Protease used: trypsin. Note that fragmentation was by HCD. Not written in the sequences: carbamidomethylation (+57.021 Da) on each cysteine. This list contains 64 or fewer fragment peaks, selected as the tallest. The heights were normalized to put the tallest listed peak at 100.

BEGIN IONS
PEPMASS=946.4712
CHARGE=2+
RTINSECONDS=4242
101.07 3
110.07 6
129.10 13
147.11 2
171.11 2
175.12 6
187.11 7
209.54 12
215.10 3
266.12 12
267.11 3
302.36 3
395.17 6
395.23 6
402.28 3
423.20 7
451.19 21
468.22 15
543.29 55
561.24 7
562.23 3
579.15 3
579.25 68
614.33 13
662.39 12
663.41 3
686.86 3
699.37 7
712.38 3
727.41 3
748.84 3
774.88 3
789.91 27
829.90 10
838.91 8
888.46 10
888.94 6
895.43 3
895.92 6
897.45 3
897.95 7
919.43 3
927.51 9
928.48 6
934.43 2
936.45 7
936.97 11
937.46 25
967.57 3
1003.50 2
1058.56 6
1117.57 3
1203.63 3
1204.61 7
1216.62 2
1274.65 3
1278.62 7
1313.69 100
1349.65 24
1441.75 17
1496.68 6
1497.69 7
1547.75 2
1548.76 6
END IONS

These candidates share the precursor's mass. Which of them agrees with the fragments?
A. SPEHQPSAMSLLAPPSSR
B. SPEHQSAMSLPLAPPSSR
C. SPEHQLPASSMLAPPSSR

SPEHQPSAMSLLAPPSSR, labeled A.

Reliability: 98%
Labelled peaks:
y1: 175.12
y5: 543.29
y6: 614.33
y7: 727.41
y10: 1058.56
y12: 1216.62
y13: 1313.69
y14: 1441.75
y15(2+): 789.91
b4: 451.19
b5: 579.25
b12: 1278.62
b13: 1349.65
y14-H2O(2+): 712.38
b5-H2O: 561.24
b5-NH3: 562.23
a4: 423.20
p-H2O(2+): 937.46
HQ internal: 266.12
EH internal: 267.11
EHQ internal: 395.17
imm Q: 101.07
imm H: 110.07